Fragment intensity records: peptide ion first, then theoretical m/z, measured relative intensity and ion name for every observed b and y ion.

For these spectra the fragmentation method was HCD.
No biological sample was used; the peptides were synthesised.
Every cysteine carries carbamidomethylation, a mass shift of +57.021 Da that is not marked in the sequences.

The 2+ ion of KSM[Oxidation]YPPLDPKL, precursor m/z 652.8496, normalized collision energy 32
132.1019 : 31 y1 | 260.1969 : 235 y2 | 357.2496 : 999 y3 | 360.6729 : 18 b6(2+) | 363.1697 : 45 b3 |
472.2766 : 23 y4 | 526.2330 : 206 b4 | 623.2858 : 62 b5 | 682.4134 : 55 y6 | 779.4662 : 267 y7 |
833.4226 : 92 b7 | 942.5295 : 49 y8 | 948.4495 : 954 b8 | 1176.5969 : 42 y10

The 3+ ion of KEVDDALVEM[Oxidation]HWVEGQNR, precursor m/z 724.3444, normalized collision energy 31
175.1190 : 219 y1 | 258.1448 : 164 b2 | 357.2133 : 61 b3 | 472.2402 : 69 b4 | 474.2419 : 452 y4 |
500.2533 : 33 b9(2+) | 513.2492 : 250 y8(2+) | 587.2672 : 217 b5 | 603.2845 : 624 y5 | 642.3005 : 201 b11(2+) |
651.2882 : 48 y10(2+) | 658.3043 : 50 b6 | 700.8224 : 126 y11(2+) | 702.3529 : 999 y6 | 735.3401 : 50 b12(2+) |
757.3644 : 62 y12(2+) | 771.3883 : 268 b7 | 784.8743 : 134 b13(2+) | 792.8830 : 147 y13(2+) | 850.3965 : 180 y14(2+) |
870.4567 : 156 b8 | 888.4323 : 932 y7 | 907.9100 : 204 y15(2+) | 957.4442 : 258 y16(2+) | 1021.9655 : 191 y17(2+) |
1025.4912 : 354 y8 | 1146.5347 : 70 b10 | 1301.5691 : 128 y10

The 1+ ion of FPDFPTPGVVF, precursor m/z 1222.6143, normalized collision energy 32
166.0863 : 9 y1 | 245.1284 : 150 b2 | 265.1547 : 66 y2 | 360.1554 : 976 b3 | 364.2231 : 12 y3 |
421.2445 : 9 y4 | 507.2238 : 409 b4 | 518.2973 : 999 y5 | 604.2766 : 96 b5 | 619.3450 : 55 y6 |
705.3243 : 264 b6 | 716.3978 : 176 y7 | 802.3770 : 7 b7 | 859.3985 : 41 b8 | 863.4662 : 70 y8 |
958.4669 : 99 b9 | 1057.5353 : 54 b10 | 1075.5459 : 20 y10

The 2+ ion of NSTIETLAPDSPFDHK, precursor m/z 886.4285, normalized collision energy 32
147.1128 : 110 y1 | 202.0822 : 285 b2 | 284.1717 : 416 y2 | 303.1299 : 239 b3 | 399.1987 : 181 y3 |
416.2140 : 87 b4 | 545.2566 : 94 b5 | 643.3198 : 249 y5 | 646.3043 : 49 b6 | 730.3519 : 428 y6 |
845.3788 : 75 y7 | 942.4316 : 999 y8 | 1013.4687 : 537 y9 | 1126.5527 : 207 y10 | 1227.6005 : 278 y11 |
1356.6431 : 200 y12 | 1469.7271 : 84 y13

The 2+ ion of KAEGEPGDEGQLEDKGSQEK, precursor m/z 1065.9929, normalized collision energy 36
200.1394 : 111 b2 | 276.1554 : 156 y2 | 329.1819 : 240 b3 | 386.2034 : 182 b4 | 404.2140 : 144 y3 |
491.2460 : 136 y4 | 515.2460 : 999 b5 | 548.2675 : 506 y5 | 676.3624 : 682 y6 | 784.3472 : 269 b8 |
791.3893 : 456 y7 | 808.8735 : 417 y15(2+) | 913.3898 : 142 b9 | 920.4319 : 206 y8 | 1033.5160 : 150 y9 |
1098.4698 : 169 b11 | 1211.5538 : 135 b12 | 1218.5961 : 260 y11 | 1347.6387 : 210 y12 | 1616.7399 : 742 y15